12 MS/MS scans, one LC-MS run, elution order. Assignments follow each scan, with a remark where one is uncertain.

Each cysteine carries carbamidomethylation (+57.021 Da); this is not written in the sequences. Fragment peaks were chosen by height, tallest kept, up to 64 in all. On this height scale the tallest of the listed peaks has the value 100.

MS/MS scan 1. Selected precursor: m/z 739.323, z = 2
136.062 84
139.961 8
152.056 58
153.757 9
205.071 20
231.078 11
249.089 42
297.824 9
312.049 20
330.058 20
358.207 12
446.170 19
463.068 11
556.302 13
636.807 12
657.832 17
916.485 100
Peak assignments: [(358.207, "y3"), (556.302, "y5"), (249.089, "b2"), (916.485, "y9-98"), (231.078, "b2-18"), (446.170, "b5-18")]
Peptide: M[+15.9949]TGSAPPPS[+79.9663]PTPNK
Confidence: 80%
Competing matches: M[+15.9949]TGSAPPPSPT[+79.9663]PNK - 5%
Precursor neutral mass: 1476.631 Da

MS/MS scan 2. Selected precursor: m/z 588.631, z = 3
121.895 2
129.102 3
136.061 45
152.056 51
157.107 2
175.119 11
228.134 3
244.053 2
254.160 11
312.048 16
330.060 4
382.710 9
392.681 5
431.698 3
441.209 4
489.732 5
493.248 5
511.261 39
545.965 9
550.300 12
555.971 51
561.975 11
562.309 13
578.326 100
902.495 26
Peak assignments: [(175.119, "y1"), (902.495, "y8"), (578.326, "y10^2"), (254.160, "b2"), (431.698, "b7^2"), (157.107, "y1-18"), (511.261, "b5-98"), (382.710, "b7-98^2"), (555.971, "parent-98^3")]
Peptide: RPTSS[+79.9663]PRPTSSELLR
Confidence: 85%
Calculated monoisotopic mass: 1762.8727 Da
Explained intensity: 57%
Precursor neutral mass: 1762.871 Da

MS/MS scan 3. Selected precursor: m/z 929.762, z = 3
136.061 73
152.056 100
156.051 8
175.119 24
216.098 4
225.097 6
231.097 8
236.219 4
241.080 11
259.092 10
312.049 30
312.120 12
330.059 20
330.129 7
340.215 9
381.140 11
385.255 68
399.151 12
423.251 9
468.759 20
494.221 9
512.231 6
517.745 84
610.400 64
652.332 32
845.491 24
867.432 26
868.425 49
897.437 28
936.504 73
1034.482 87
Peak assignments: [(175.119, "y1"), (385.255, "y3"), (610.400, "y5"), (1034.482, "y8"), (517.745, "y8^2"), (259.092, "b2"), (330.129, "b3"), (340.215, "y6-98^2"), (936.504, "y8-98"), (468.759, "y8-98^2"), (868.425, "y16-98^2"), (241.080, "b2-18"), (312.120, "b3-18"), (399.151, "b4-18"), (512.231, "b5-18"), (231.097, "a2"), (216.098, "internal QS"), (225.097, "internal SH")]
Peptide: EEASLLSHSPGTSNQSQPCS[+79.9663]PKPIR
Confidence: 90%
Calculated monoisotopic mass: 2786.2695 Da
Explained intensity: 60%
Precursor neutral mass: 2786.264 Da

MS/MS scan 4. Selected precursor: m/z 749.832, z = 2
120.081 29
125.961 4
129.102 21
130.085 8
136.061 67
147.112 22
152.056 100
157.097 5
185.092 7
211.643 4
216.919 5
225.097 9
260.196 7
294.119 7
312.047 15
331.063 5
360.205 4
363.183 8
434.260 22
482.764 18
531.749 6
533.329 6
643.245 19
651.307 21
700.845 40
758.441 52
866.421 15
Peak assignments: [(147.112, "y1"), (260.196, "y2"), (434.260, "y4"), (533.329, "y5"), (758.441, "y8"), (531.749, "y10^2"), (129.102, "y1-18"), (130.085, "y1-17"), (482.764, "y10-98^2"), (643.245, "b6-98"), (700.845, "parent-98^2"), (225.097, "internal SH"), (120.081, "F immonium")]
Peptide: DSFSHS[+79.9663]PGAVSSLK
Confidence: 90%
Calculated monoisotopic mass: 1497.6501 Da
Explained intensity: 49%
Precursor neutral mass: 1497.649 Da

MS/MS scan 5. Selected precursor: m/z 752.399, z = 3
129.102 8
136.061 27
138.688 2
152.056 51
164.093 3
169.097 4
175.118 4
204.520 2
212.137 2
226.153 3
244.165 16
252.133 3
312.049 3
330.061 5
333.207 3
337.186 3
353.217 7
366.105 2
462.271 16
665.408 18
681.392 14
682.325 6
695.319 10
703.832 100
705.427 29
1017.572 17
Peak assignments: [(244.165, "y2"), (705.427, "y7"), (353.217, "y7^2"), (681.392, "b7"), (1017.572, "b11"), (129.102, "y1-18"), (226.153, "y2-18"), (337.186, "internal PAAP"), (366.105, "internal PST[+79.9663]"), (462.271, "internal PPPAV")]
Peptide: LKAEPAAPPAAPST[+79.9663]PAPPPAVPK
Confidence: 45%
Competing matches: LKAEPAAPPAAPS[+79.9663]TPAPPPAVPK - 15%
Precursor neutral mass: 2254.175 Da

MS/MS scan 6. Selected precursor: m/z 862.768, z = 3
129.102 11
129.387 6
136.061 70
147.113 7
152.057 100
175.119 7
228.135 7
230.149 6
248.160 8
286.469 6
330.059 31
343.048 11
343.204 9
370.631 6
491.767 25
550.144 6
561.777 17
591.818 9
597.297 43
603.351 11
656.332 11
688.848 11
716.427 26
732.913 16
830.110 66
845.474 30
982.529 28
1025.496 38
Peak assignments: [(147.113, "y1"), (248.160, "y2"), (603.351, "y7"), (716.427, "y8"), (845.474, "y9"), (982.529, "y10"), (491.767, "y10^2"), (591.818, "y12^2"), (343.204, "b3"), (656.332, "b6"), (129.102, "y1-18"), (230.149, "y2-18"), (1025.496, "b10-98"), (561.777, "b11-98^2"), (597.297, "b12-98^2"), (830.110, "parent-98^3"), (228.135, "internal GAV")]
Peptide: SVRPTDSNVS[+79.9663]PAISIHEIGAVGATK
Confidence: 80%
Competing matches: SVRPTDS[+79.9663]NVSPAISIHEIGAVGATK - 15%
Precursor neutral mass: 2585.282 Da

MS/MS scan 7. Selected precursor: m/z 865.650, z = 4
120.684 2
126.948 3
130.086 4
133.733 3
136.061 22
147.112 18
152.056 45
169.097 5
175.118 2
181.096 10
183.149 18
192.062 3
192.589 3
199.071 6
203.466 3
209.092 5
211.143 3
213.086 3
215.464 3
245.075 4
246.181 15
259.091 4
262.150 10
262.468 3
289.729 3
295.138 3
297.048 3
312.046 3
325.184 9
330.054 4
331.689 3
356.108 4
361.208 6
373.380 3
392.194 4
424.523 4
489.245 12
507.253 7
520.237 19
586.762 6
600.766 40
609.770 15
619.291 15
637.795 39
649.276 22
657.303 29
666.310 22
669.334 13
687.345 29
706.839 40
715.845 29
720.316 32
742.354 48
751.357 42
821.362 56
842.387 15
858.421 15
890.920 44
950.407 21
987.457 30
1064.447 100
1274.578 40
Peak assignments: [(175.118, "y1"), (262.150, "y2"), (520.237, "y4"), (649.276, "y5"), (720.316, "y6"), (821.362, "y7"), (950.407, "y8"), (1064.447, "y9"), (1274.578, "y11"), (637.795, "y11^2"), (842.387, "y15^2"), (890.920, "y16^2"), (169.097, "b2"), (858.421, "b9"), (183.149, "internal PL-28"), (211.143, "internal PL"), (259.091, "internal EE"), (325.184, "internal PLN"), (507.253, "internal PPPSQ")]
Peptide: APVSSTESVIQSNT[+79.9663]PTPPPSQPLNETAEEESR
Confidence: 45%
Competing matches: APVSSTESVIQS[+79.9663]NTPTPPPSQPLNETAEEESR - 15%; APVSSTESVIQSNTPT[+79.9663]PPPSQPLNETAEEESR - 15%
Precursor neutral mass: 3458.571 Da

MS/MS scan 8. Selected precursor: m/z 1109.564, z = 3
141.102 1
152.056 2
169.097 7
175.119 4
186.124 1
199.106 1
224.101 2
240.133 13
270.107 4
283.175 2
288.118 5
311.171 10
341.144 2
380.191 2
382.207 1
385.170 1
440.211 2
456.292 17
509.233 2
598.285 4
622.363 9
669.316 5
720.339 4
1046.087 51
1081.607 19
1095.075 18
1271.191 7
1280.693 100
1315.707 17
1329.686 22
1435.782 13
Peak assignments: [(175.119, "y1"), (456.292, "y4"), (720.339, "y6"), (1095.075, "y20^2"), (1329.686, "y25^2"), (288.118, "b3"), (598.285, "b7"), (669.316, "b8"), (622.363, "y6-98"), (1046.087, "y20-98^2"), (1081.607, "y21-98^2"), (1280.693, "y25-98^2"), (1435.782, "y29-98^2"), (270.107, "b3-18"), (341.144, "b4-18"), (509.233, "b6-18"), (141.102, "internal AP-28"), (169.097, "internal AP"), (199.106, "internal PT"), (240.133, "internal AAP"), (311.171, "internal AAPA")]
Peptide: ESAAPAAAPTAEAPPPSVVTRPEPQALPS[+79.9663]PAIR
Confidence: 90%
Calculated monoisotopic mass: 3325.6708 Da
Explained intensity: 89%
Precursor neutral mass: 3325.670 Da

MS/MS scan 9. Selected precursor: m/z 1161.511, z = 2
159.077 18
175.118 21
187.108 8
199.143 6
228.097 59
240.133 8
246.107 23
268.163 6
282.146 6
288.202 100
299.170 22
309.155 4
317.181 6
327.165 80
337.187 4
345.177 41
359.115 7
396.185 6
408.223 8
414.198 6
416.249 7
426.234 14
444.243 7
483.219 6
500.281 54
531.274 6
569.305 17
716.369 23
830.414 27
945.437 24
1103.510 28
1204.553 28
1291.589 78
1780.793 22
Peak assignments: [(175.118, "y1"), (288.202, "y2"), (500.281, "y4"), (159.077, "b2"), (246.107, "b3"), (345.177, "b4"), (444.243, "b5"), (531.274, "b6"), (569.305, "y5-98"), (716.369, "y6-98"), (830.414, "y7-98"), (945.437, "y8-98"), (1204.553, "y11-98"), (1291.589, "y12-98"), (1780.793, "y17-98"), (228.097, "b3-18"), (327.165, "b4-18"), (426.234, "b5-18"), (1103.510, "b12-18"), (317.181, "a4"), (416.249, "a5"), (187.108, "internal SV"), (199.143, "internal VV")]
Peptide: SASVVSSDSISTSADNFS[+79.9663]PDLR
Confidence: 99%
Calculated monoisotopic mass: 2321.0060 Da
Explained intensity: 89%
Precursor neutral mass: 2321.007 Da

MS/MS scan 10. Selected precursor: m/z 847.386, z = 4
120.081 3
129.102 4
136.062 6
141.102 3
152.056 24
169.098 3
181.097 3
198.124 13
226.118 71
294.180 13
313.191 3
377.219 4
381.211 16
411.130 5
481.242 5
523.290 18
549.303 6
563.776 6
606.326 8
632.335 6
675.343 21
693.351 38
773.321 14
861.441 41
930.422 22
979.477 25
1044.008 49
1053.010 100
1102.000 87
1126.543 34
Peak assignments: [(294.180, "y2"), (381.211, "y3"), (523.290, "y5"), (930.422, "y8"), (1126.543, "y10"), (563.776, "y10^2"), (1102.000, "y19^2"), (411.130, "b3"), (129.102, "y1-18"), (1053.010, "y19-98^2"), (606.326, "b6-98"), (693.351, "b7-98"), (773.321, "b7-18"), (861.441, "b9-98"), (141.102, "internal PA-28"), (169.098, "internal PA"), (198.124, "internal PQ-28"), (226.118, "internal PQ"), (549.303, "internal PPVSPA"), (120.081, "F immonium")]
Peptide: TQT[+79.9663]PPVSPAPQPTEERLPSS[+79.9663]PVYEDAASFK
Confidence: 45%
Competing matches: T[+79.9663]QTPPVSPAPQPTEERLPSS[+79.9663]PVYEDAASFK - 20%; TQT[+79.9663]PPVSPAPQPTEERLPS[+79.9663]SPVYEDAASFK - 10%; TQT[+79.9663]PPVSPAPQPT[+79.9663]EERLPSSPVYEDAASFK - 5%
Precursor neutral mass: 3385.515 Da

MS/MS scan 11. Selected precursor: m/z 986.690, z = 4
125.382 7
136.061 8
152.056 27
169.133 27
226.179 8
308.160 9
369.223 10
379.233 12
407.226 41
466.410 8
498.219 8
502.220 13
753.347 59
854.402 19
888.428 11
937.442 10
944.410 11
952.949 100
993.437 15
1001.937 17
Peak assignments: [(753.347, "y6"), (854.402, "y7"), (1001.937, "y18^2"), (308.160, "b3"), (407.226, "b4"), (944.410, "y17-18^2"), (952.949, "y18-98^2"), (993.437, "y18-17^2"), (379.233, "a4")]
Peptide: [-17.0265]-QVPVMQGTGM[+15.9949]QGASIQGGSQPGGFS[+79.9663]PGQNQVTPQDHEK
Confidence: 40%
Competing matches: [-17.0265]-QVPVM[+15.9949]QGTGMQGASIQGGSQPGGFS[+79.9663]PGQNQVTPQDHEK - 20%
Precursor neutral mass: 3942.731 Da

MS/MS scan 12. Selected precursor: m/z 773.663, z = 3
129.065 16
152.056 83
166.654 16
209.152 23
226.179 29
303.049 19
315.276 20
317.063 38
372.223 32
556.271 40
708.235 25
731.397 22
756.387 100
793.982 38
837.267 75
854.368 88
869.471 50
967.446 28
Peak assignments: [(372.223, "y3"), (854.368, "y7"), (967.446, "y8"), (708.235, "b6"), (837.267, "b7"), (556.271, "y5-98"), (756.387, "y7-98"), (869.471, "y8-98")]
Peptide: ECSEAMEVETSVISIDS[+79.9663]PQK
Confidence: 90%
Calculated monoisotopic mass: 2317.9695 Da
Explained intensity: 59%
Precursor neutral mass: 2317.967 Da

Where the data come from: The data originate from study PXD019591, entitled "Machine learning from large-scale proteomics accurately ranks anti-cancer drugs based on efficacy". Sample from Homo sapiens. Urea lysis, trypsin digestion, Oasis HLB desalting, TiO2 phosphopeptide enrichment; LC-MS/MS on Dionex UltiMate 3000 with Q Exactive Plus, 60 min gradient, data-dependent HCD acquisition. Conditions of this sample: material: cancer cell line. The digesting enzyme was trypsin. Source instrument: Q Exactive Plus.